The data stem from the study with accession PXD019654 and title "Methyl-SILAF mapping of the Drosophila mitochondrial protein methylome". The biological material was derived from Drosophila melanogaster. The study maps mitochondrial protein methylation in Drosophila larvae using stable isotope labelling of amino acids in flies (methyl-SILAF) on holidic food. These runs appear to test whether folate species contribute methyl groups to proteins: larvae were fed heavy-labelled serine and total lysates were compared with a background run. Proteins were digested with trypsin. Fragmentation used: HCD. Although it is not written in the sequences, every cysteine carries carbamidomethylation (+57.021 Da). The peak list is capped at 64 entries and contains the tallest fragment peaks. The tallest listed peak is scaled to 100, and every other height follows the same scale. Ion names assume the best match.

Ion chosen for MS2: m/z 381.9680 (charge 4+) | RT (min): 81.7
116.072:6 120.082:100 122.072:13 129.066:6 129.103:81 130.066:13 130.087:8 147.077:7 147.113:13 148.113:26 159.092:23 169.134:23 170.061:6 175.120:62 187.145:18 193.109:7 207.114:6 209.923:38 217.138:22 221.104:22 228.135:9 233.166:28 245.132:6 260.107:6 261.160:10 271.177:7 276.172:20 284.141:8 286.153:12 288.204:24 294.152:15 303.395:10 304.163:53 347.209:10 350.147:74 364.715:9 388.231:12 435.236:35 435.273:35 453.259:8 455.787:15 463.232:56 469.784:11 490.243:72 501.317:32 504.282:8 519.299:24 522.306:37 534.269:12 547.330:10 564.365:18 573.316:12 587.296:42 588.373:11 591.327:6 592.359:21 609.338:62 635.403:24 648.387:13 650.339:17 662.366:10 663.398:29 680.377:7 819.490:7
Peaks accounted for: y_1 +R 175.12; y_2 +E 304.16; y_3 +W 490.24; y_4 +P 587.30; y_4^2 294.15; b_2 +FK 276.17; b_3 +A 347.21; b_6^2 +PQR 364.72; b_8^2 +PI 469.78; y_2-H2O 286.15; int(APQR) 453.26; int(PQRPI) 592.36; imm F 120.08; imm W 159.09
Sequences that fit:
1. FKAPQRPIPWER (confident, 99%)
Calculated mass: 1523.8361 Da | Intensity explained: 32% | Bonds covered: 7 of 11 | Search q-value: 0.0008 | Protein: Carboxylic ester hydrolase (alpha-Est7, Q9VIB5) | Location: 73-84 | Residues whose order the peaks leave open: F1-K2, P4-R6, P7-I8